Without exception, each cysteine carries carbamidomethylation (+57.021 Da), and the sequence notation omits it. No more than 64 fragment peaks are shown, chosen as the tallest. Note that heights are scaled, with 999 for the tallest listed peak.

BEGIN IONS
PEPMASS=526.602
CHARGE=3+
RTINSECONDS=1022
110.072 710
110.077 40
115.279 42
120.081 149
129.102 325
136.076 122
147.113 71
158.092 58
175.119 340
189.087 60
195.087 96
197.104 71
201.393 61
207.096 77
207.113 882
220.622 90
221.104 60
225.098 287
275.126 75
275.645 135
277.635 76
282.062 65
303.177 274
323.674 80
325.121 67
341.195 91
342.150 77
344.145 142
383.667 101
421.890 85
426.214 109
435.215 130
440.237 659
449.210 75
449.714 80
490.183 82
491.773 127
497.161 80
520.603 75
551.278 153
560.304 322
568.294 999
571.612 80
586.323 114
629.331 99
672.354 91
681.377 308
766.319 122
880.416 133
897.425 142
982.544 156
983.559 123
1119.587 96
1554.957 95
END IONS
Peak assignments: 175.119 is y1 +R | 303.177 is y2 +Q | 440.237 is y3 +H | 220.622 is y3++ | 568.294 is y4 +Q | 681.377 is y5 +I | 341.195 is y5++ | 982.544 is y8 +STL | 491.773 is y8++ | 1119.587 is y9 +H | 560.304 is y9++ | 672.354 is y11++ +SH | 342.150 is b6++ | 897.425 is b8 +TL | 449.210 is b8++ | 158.092 is y1-NH3 | 551.278 is y4-NH3 | 766.319 is b7-H2O | 383.667 is b7-H2O++ | 207.113 is a2 | 520.603 is precursor-H2O+++ | 189.087 is internal ST | 197.104 is internal SH-CO | 225.098 is internal SH | 275.126 is internal HH | 110.072 is imm(H) | 120.081 is imm(F) | 449.714 is b8++ 13C
Peptide call: SFSHHSTLIQHQR (confidence 99%)
Modified residues: none
Molecular formula: C68H104N24O20
Explained intensity: 72%
Cleavages seen: 9 of 12
Organism: Homo sapiens

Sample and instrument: Source organism: Homo sapiens. Experimental condition: strain: COLO320. Proteins were digested with trypsin. The experiment used HCD for fragmentation.